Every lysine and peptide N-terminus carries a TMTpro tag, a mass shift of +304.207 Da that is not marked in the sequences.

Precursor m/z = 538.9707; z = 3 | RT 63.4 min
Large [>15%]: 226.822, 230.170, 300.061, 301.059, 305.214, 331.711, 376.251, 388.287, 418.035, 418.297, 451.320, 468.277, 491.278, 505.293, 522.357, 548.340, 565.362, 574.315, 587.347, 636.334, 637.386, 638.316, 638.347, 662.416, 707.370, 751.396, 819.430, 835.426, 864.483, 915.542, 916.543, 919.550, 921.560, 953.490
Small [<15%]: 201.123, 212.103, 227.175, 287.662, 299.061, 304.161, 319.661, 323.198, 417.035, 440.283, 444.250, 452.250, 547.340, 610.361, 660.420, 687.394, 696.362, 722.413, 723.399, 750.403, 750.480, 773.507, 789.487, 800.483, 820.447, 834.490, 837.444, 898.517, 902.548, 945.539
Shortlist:
1. ADFLSDPNK	secure, 99%
Mass error: -0.5 ppm; Matched intensity: 30%; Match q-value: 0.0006; Stretches of unproven order: S5-D6
Annotation: 451.320 y1, 565.362 y2, 662.416 y3, 331.711 y3^2, 864.483 y5, 376.251 b1, 491.278 b2, 638.347 b3, 953.490 b6, 548.340 y2-NH3, 323.198 y3-NH3^2, 820.447 b5-H2O, 305.214 whole tag

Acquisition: Proteolysis: trypsin. Recorded on Orbitrap Fusion Lumos.